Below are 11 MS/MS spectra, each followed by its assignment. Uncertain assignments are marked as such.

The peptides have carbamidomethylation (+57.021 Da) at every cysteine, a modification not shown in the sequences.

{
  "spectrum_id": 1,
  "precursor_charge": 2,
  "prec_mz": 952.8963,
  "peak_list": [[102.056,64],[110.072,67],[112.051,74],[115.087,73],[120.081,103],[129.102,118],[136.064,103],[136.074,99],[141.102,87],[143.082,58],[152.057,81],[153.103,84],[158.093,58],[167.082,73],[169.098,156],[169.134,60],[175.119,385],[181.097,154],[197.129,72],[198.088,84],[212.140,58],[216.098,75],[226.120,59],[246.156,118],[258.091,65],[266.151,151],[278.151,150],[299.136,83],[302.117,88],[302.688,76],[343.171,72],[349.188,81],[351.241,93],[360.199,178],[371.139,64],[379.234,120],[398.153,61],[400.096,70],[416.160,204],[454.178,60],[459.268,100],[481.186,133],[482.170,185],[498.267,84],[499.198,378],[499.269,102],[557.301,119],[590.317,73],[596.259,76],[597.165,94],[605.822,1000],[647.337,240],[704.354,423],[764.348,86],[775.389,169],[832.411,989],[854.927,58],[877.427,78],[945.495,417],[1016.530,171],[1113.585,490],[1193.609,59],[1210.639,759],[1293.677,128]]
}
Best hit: S[Phospho]MTNT[Phospho]PPALGAGGMVNAR
Match confidence: tentative
Could also be: SMT[Phospho]NT[Phospho]PPALGAGGMVNAR (tentative)
The fragments leave the site open.
Peak annotations, taking the likeliest candidate:
- 141.10: internal-PA-CO
- 158.09: y1-NH3
- 169.10: internal-PA
- 175.12: y1
- 198.09: internal-TN-H2O
- 216.10: internal-TN
- 246.16: y2
- 266.15: internal-PPA
- 302.12: b3-H3PO4
- 343.17: y3-NH3
- 360.20: y3
- 379.23: internal-PPAL
- 400.10: b3
- 416.16: b4-H3PO4
- 459.27: y4
- 557.30: y12²⁺
- 605.82: y13²⁺
- 647.34: y6
- 704.35: y7
- 775.39: y8
- 832.41: y9
- 945.50: y10
- 1016.53: y11
- 1113.59: y12
- 1193.61: y13-NH3
- 1210.64: y13
- 1293.68: y14-H3PO4

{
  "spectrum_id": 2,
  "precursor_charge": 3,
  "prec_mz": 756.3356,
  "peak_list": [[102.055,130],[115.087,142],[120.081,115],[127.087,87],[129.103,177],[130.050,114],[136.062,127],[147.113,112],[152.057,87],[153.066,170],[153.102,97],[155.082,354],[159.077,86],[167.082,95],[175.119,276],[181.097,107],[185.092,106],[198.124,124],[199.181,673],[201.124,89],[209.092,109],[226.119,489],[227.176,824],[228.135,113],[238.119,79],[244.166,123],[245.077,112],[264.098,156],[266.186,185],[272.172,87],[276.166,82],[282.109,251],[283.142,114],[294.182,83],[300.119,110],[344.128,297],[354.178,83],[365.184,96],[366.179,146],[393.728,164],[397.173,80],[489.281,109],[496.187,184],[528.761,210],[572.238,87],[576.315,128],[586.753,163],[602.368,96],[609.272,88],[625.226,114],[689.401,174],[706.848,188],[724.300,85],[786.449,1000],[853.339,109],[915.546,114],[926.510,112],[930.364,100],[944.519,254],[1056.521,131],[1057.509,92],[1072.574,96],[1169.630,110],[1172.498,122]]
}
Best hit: [Acetyl]-SST[Phospho]PMDIDEPGAGTPSLNVTR
Match confidence: fair
Could also be: [Acetyl]-SS[Phospho]TPMDIDEPGAGTPSLNVTR (speculative); [Acetyl]-S[Phospho]STPMDIDEPGAGTPSLNVTR (speculative)
The fragments leave the site open.
Peak annotations, taking the likeliest candidate:
- 102.06: a1
- 130.05: b1
- 175.12: y1
- 226.12: internal-PGA
- 276.17: y2
- 283.14: internal-PGAG
- 300.12: b3-H3PO4
- 344.13: internal-PMD
- 393.73: y7²⁺
- 397.17: b4-H3PO4
- 489.28: y4
- 572.24: internal-PMDID
- 576.32: y12-H2O²⁺
- 602.37: y5
- 689.40: y6
- 786.45: y7
- 926.51: y9-H2O
- 944.52: y9
- 1072.57: y11
- 1169.63: y12

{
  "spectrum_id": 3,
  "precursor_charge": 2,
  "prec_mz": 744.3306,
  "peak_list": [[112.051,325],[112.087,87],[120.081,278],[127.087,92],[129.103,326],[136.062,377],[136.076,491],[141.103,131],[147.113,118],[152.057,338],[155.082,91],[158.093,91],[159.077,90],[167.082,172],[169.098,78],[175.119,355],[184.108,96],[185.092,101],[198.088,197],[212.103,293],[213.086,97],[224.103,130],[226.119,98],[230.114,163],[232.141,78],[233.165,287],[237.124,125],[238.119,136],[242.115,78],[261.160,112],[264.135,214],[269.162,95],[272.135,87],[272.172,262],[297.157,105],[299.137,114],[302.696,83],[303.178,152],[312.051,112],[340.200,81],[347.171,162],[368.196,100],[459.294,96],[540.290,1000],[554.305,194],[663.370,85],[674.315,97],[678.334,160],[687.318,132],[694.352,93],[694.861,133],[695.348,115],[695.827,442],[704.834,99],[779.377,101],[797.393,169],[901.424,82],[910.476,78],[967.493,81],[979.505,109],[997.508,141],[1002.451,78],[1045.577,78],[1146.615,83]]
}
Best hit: AGTYSLTSS[Phospho]PPNGR
Match confidence: tentative
Could also be: AGTYSLT[Phospho]SSPPNGR (speculative); AGTYSLTS[Phospho]SPPNGR (speculative)
The fragments leave the site open.
Peak annotations, taking the likeliest candidate:
- 112.09: immonium R-NH3
- 136.08: immonium Y
- 158.09: y1-NH3
- 175.12: y1
- 212.10: b3-H2O
- 230.11: b3
- 232.14: y2
- 540.29: y5
- 695.35: precursor-H3PO4²⁺
- 797.39: y8-H3PO4
- 910.48: y9-H3PO4
- 997.51: y10-H3PO4

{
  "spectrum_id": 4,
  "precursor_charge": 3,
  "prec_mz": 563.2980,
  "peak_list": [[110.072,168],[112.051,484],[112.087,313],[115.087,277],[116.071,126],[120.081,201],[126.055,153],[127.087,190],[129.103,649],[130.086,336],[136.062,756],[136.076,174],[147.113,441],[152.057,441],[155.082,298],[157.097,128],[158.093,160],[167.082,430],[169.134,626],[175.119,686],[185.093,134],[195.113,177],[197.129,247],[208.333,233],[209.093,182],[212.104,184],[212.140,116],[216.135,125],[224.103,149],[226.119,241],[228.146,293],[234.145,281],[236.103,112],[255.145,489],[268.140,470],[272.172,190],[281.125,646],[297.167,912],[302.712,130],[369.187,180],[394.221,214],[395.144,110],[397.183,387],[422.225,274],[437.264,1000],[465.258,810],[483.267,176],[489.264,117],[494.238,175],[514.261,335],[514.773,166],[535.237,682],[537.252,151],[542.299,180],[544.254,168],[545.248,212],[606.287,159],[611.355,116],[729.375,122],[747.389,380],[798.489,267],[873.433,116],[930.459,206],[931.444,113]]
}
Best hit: PVATS[Phospho]PSAVPRPTTVK
Match confidence: fair
Could also be: PVATSPS[Phospho]AVPRPTTVK (speculative)
The fragments leave the site open.
Peak annotations, taking the likeliest candidate:
- 112.09: immonium R-NH3
- 129.10: y1-H2O
- 130.09: y1-NH3
- 147.11: y1
- 169.13: a2
- 197.13: b2
- 611.36: y12-H3PO4²⁺
- 798.49: y7

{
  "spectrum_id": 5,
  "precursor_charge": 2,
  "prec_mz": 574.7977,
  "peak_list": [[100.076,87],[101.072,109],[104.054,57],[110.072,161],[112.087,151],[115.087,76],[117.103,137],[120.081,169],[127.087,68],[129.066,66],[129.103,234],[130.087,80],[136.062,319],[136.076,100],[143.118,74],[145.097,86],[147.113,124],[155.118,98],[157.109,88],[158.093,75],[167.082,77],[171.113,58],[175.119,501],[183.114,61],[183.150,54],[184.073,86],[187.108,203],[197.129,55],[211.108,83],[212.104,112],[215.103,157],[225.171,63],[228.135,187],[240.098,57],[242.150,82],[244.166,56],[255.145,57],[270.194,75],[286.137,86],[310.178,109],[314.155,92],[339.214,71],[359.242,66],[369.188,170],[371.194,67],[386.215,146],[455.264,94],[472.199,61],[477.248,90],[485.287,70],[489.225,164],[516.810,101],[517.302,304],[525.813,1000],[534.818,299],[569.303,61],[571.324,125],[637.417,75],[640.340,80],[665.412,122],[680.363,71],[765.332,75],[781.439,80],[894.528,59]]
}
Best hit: RLS[Phospho]NIVPNR
Match confidence: firm
Peak annotations:
- 112.09: immonium R-NH3
- 157.11: y1-H2O
- 158.09: y1-NH3
- 175.12: y1
- 270.19: b2
- 339.21: b3-H3PO4
- 369.19: y3-NH3
- 386.22: y3
- 485.29: y4
- 525.81: precursor-H3PO4²⁺
- 665.41: b6-H3PO4
- 781.44: y7-H3PO4
- 894.53: y8-H3PO4

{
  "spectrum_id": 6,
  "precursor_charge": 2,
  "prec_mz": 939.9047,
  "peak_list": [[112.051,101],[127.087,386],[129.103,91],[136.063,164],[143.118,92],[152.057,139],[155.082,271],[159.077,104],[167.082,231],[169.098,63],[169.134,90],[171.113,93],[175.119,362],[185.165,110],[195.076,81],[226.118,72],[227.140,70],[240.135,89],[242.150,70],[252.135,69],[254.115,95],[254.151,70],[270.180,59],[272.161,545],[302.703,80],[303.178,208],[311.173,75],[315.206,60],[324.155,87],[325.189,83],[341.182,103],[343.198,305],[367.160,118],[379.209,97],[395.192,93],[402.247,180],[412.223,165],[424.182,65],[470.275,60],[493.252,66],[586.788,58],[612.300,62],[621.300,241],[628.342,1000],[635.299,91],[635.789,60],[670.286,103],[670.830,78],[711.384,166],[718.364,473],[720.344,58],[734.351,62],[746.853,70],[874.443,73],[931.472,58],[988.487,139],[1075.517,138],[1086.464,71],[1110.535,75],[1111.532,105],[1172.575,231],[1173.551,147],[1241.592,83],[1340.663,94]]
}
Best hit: TGIAVS[Phospho]PSGGYT[Phospho]PEVQR
Match confidence: firm
Peak annotations:
- 143.12: internal-GI-CO
- 159.08: b2
- 171.11: internal-GI
- 175.12: y1
- 242.15: internal-GIA
- 254.15: b3-H2O
- 272.16: b3
- 303.18: y2
- 315.21: a4
- 325.19: b4-H2O
- 343.20: b4
- 402.25: y3
- 586.79: y11-H3PO4²⁺
- 628.34: y5
- 670.29: y12-H3PO4²⁺
- 711.38: y6-H3PO4
- 874.44: y7-H3PO4
- 931.47: y8-H3PO4
- 988.49: y9-H3PO4
- 1075.52: y10-H3PO4
- 1086.46: y9
- 1172.58: y11-H3PO4

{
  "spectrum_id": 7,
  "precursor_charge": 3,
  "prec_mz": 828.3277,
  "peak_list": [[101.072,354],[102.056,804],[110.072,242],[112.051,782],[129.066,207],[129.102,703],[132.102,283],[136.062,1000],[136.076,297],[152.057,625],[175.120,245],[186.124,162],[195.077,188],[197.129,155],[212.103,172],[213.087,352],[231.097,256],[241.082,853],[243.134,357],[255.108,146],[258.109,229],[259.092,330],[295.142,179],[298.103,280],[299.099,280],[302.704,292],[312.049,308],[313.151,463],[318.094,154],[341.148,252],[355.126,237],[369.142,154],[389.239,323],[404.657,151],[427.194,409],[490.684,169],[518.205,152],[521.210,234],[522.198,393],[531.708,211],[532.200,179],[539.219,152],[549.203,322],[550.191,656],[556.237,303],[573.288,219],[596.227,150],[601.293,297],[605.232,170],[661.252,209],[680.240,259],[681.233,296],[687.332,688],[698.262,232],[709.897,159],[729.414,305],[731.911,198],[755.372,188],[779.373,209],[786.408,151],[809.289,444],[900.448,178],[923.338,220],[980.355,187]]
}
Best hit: QEDGHMQNGTEEENVNS[Phospho]DKEL
Match confidence: good
Peak annotations:
- 101.07: a1
- 102.06: immonium E
- 110.07: immonium H
- 132.10: y1
- 241.08: b2-NH3
- 243.13: y2-H2O
- 258.11: b2
- 355.13: b3-H2O
- 389.24: y3
- 404.66: b7-H2O²⁺
- 490.68: b9-NH3²⁺
- 549.20: b5-H2O
- 550.19: b5-NH3
- 573.29: y5-H3PO4
- 605.23: b11-H2O²⁺
- 680.24: b6-H2O
- 681.23: b6-NH3
- 687.33: y6-H3PO4
- 698.26: b6
- 786.41: y7-H3PO4
- 809.29: b7-NH3
- 900.45: y8-H3PO4
- 923.34: b8-NH3
- 980.36: b9-NH3

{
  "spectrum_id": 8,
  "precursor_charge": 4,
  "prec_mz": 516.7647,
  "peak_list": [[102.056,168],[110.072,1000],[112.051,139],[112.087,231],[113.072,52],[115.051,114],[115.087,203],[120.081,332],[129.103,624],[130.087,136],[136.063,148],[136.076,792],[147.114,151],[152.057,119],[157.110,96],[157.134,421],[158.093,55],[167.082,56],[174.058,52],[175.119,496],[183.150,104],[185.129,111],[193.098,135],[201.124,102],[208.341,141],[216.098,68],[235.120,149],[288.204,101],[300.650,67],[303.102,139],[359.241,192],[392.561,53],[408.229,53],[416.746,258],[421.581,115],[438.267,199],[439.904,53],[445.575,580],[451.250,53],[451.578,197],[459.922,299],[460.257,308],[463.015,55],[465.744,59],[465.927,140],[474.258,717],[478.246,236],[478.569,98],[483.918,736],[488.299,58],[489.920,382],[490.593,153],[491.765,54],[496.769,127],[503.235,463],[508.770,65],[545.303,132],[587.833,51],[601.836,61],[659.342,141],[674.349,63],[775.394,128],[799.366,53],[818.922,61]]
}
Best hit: ALNEYADRLDKTEADAIR
Match confidence: firm
Peak annotations:
- 102.06: immonium E
- 112.09: immonium R-NH3
- 136.08: immonium Y
- 157.11: y1-H2O
- 157.13: a2
- 158.09: y1-NH3
- 175.12: y1
- 185.13: b2
- 288.20: y2
- 359.24: y3
- 545.30: y5
- 674.35: y6
- 775.39: y7
- 818.92: y14²⁺

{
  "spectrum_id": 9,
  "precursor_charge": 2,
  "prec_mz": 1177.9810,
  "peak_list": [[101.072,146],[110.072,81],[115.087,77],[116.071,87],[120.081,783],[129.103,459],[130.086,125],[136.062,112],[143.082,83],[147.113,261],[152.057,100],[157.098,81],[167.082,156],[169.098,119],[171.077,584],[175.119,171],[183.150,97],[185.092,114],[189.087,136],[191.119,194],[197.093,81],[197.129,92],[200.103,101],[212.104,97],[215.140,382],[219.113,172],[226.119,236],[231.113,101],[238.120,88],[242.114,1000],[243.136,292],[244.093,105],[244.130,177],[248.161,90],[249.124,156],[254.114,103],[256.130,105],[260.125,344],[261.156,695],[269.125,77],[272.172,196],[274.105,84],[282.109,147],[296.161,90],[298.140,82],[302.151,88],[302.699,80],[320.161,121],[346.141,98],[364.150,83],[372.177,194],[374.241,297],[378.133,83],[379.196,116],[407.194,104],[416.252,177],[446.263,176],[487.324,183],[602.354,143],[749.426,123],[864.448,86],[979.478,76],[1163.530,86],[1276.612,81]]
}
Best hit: STAFTDGADDLS[Phospho]DDDFDLLNK
Match confidence: firm
Peak annotations:
- 120.08: immonium F
- 129.10: y1-H2O
- 130.09: y1-NH3
- 147.11: y1
- 171.08: b2-H2O
- 189.09: b2
- 191.12: internal-AF-CO
- 219.11: internal-AF
- 231.11: internal-FT-H2O
- 242.11: b3-H2O
- 244.09: internal-DGA
- 244.13: y2-NH3
- 249.12: internal-FT
- 260.13: b3
- 261.16: y2
- 274.11: internal-TDG
- 302.15: internal-TAF-H2O
- 320.16: internal-TAF
- 346.14: internal-FTD-H2O
- 364.15: internal-FTD
- 374.24: y3
- 378.13: internal-DDF
- 379.20: a4
- 407.19: b4
- 487.32: y4
- 602.35: y5
- 749.43: y6
- 864.45: y7
- 979.48: y8
- 1163.53: y10-H3PO4
- 1276.61: y11-H3PO4

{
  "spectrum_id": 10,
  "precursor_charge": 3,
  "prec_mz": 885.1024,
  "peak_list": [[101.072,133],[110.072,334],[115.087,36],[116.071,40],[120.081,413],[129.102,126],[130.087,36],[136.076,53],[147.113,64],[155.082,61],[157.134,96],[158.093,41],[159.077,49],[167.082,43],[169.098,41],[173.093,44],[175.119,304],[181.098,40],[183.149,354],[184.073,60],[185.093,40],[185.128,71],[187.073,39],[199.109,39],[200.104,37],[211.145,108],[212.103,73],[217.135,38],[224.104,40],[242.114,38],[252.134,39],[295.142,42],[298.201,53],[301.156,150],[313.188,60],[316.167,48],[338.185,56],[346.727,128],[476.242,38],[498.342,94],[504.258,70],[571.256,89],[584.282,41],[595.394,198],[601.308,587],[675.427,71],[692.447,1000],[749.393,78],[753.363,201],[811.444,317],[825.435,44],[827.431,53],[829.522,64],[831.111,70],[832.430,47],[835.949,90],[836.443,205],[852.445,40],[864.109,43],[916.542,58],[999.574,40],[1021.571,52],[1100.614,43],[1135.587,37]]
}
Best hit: DANGGRIS[Phospho]PTLAQQTM[Oxidation]SHPPPLLR
Match confidence: fair
Could also be: DANGGRISPT[Phospho]LAQQTM[Oxidation]SHPPPLLR (speculative)
The fragments leave the site open.
Peak annotations, taking the likeliest candidate:
- 101.07: immonium Q
- 110.07: immonium H
- 158.09: y1-NH3
- 159.08: a2
- 175.12: y1
- 187.07: b2
- 298.20: y5²⁺
- 313.19: internal-LAQ
- 346.73: y6²⁺
- 476.24: b10-H3PO4²⁺
- 498.34: y4
- 571.26: b6
- 595.39: y5
- 675.43: y6-NH3
- 692.45: y6
- 753.36: b8-H3PO4
- 852.45: precursor-H3PO4³⁺
- 916.54: y8
- 999.57: y9-CH4SO
- 1135.59: b12-H3PO4

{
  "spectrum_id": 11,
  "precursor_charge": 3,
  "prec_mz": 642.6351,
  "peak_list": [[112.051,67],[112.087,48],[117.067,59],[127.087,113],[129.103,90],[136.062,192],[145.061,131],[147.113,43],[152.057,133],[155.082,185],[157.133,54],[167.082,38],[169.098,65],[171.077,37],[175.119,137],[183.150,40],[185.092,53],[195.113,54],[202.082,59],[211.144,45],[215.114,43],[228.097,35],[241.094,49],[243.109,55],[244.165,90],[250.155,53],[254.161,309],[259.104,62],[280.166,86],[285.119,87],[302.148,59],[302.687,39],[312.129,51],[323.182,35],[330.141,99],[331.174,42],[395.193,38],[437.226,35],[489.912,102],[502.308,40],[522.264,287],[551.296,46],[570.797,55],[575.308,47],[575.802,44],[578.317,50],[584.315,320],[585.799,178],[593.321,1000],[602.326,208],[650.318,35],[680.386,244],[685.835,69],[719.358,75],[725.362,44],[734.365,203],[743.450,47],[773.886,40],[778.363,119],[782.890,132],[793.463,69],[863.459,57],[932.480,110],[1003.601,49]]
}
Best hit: SGGGAISQS[Phospho]PIIPNRS[Phospho]PK
Match confidence: good
Peak annotations:
- 112.09: immonium R-NH3
- 117.07: a2
- 129.10: y1-H2O
- 145.06: b2
- 147.11: y1
- 202.08: b3
- 241.09: b4-H2O
- 243.11: internal-GGGA
- 244.17: y2
- 259.10: b4
- 302.15: a5
- 312.13: b5-H2O
- 330.14: b5
- 437.23: y7-H2O²⁺
- 502.31: y9-H3PO4²⁺
- 551.30: y9²⁺
- 680.39: y6-H3PO4
- 778.36: y6
- 793.46: y7-H3PO4
- 1003.60: y9-H3PO4

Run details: Sampled organism(s): Neurospora crassa. Proteins were subjected to digestion with trypsin. Instrument = Q Exactive.